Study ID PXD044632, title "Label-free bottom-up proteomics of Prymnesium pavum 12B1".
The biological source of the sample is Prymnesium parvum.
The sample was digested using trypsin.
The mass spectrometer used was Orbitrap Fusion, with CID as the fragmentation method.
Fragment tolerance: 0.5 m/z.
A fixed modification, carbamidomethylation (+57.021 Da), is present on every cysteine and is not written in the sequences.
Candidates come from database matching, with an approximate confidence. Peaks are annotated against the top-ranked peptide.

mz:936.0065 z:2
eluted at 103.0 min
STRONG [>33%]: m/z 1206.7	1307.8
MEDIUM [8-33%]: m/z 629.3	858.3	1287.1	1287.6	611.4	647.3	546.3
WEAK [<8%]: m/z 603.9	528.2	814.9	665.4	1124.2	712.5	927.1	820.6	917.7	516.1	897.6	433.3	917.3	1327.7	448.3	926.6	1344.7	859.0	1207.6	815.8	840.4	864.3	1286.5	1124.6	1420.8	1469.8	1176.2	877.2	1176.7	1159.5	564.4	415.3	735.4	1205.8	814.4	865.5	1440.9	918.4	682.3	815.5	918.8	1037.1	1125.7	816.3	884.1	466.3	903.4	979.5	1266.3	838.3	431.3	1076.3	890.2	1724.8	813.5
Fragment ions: y6 712.5, y8 +GA 840.4, y9 +G 897.6, y12 +PPD 1206.7, y12^2+ 603.9, y13 +T 1307.8, y14 +I 1420.8, b5 564.4, b6 +T 665.4, b17 1724.8, b4-H2O 433.3, b5-H2O 546.3, b6-H2O 647.3, p-H2O^2+ 927.1, y12 13C 1207.6
Match: YSVTITPPDGGAPIEILK
How sure: high
PTMs: none; Elemental formula: C86H139N19O27; Calculated mass: 1870.0088 Da; Explained intensity: 52%; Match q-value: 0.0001; Source protein: protein-serine/threonine phosphatase (AB1Y20_009579, A0AB34K651); Taxon: Prymnesium parvum; Measured neutral mass: 1869.998 Da